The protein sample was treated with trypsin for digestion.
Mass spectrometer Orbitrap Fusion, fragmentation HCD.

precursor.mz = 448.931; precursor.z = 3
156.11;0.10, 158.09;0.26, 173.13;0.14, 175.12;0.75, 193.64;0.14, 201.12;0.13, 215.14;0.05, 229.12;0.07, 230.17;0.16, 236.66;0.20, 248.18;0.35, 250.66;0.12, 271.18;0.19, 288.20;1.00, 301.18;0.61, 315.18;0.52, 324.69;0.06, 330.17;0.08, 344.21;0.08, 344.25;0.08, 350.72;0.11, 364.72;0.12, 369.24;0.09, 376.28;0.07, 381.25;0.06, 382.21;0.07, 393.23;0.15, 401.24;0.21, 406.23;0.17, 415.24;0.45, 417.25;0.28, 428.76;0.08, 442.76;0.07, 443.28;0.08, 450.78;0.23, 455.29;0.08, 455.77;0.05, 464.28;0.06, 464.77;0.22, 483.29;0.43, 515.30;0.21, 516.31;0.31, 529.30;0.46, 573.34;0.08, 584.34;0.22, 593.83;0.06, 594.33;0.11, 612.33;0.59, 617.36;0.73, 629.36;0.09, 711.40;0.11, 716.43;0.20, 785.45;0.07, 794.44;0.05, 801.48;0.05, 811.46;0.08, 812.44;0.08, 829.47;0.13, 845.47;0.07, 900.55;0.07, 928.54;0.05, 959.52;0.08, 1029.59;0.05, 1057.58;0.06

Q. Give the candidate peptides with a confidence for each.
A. [+229.1629]-RNEVTVELR - firm

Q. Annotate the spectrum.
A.
y(1)-NH3	158.09
int(VT-CO)	173.13
y(1)	175.12
b(1)²⁺	193.64
int(VT)	201.12
int(EV)	229.12
cleaved tag	230.17
b(2)²⁺	250.66
y(2)-NH3	271.18
y(2)	288.20
b(3)²⁺	315.18
int(EVT)	330.17
b(4)²⁺	364.72
b(5)-H2O²⁺	406.23
b(5)²⁺	415.24
y(3)	417.25
b(6)-H2O²⁺	455.77
b(6)²⁺	464.77
b(2)-NH3	483.29
y(4)	516.31
b(7)²⁺	529.30
b(3)-NH3	612.33
y(5)	617.36
b(3)	629.36
b(4)-NH3	711.40
y(6)	716.43
a(5)	801.48
b(5)-H2O	811.46
b(5)-NH3	812.44
b(5)	829.47
y(7)	845.47
a(6)	900.55
b(6)	928.54
y(8)	959.52
a(7)	1029.59
b(7)	1057.58

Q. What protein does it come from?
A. Karyopherin alpha 3 (Kap-alpha3, O76522), residues 26 to 34.

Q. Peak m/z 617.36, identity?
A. The peak at m/z 617.36 comes from y(5), that is, the last 5 residues (TVELR), charge 1+.

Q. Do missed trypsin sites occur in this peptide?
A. The enzyme failed to cut after R1, giving a count of 1.